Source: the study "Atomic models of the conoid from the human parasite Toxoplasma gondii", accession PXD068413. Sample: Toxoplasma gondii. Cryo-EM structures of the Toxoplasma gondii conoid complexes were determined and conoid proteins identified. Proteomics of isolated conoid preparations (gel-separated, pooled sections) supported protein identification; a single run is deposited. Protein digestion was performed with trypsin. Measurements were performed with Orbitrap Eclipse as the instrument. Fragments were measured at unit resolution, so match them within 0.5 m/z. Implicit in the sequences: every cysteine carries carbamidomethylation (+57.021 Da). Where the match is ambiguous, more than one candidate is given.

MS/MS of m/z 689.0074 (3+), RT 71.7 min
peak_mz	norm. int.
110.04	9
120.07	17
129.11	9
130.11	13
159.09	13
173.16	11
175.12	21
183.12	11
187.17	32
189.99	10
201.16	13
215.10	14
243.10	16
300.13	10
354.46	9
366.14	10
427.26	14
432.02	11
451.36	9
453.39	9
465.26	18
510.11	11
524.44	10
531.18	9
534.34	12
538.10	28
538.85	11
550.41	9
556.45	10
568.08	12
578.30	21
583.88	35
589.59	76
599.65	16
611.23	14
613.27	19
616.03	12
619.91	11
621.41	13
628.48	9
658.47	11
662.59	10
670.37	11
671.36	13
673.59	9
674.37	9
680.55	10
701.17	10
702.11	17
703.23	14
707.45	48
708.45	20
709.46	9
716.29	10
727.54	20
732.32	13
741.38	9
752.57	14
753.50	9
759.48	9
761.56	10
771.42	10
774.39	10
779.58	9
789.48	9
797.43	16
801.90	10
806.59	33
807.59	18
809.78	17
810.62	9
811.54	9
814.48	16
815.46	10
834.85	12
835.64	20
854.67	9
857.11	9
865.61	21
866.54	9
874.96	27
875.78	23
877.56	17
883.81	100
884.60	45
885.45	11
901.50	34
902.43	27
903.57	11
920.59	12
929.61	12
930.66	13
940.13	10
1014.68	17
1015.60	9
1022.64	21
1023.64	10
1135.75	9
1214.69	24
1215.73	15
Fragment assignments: y1 175.12, y3 427.26, y4 613.27, y5 727.54, y6 814.48, y7 901.50, y8 1014.68, y10 1214.69, y12^2+ 701.17, y14^2+ 806.59, y16^2+ 883.81, y16^3+ 589.59, y17^2+ 940.13, b2 187.17, b3 300.13, b8 752.57, immonium H 110.04, y6 isotope 815.46, y8 isotope 1015.60, y10 isotope 1215.73
Possible sequences: {"GELPGPNSVSLLSSNWHDR": "very high, 99%"}
PTMs: none
Chemical formula: C89H137N27O30
Explained intensity: 31%
Bonds covered: 13 of 18
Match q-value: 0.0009
Protein: Clu domain-containing protein (TGME49_240380, S8F7I2)
Residues: 3254-3272
Taxon: Toxoplasma gondii
Stretches of unproven order: G1-E2, P4-G5, P6-N7, S10-L11, H17-D18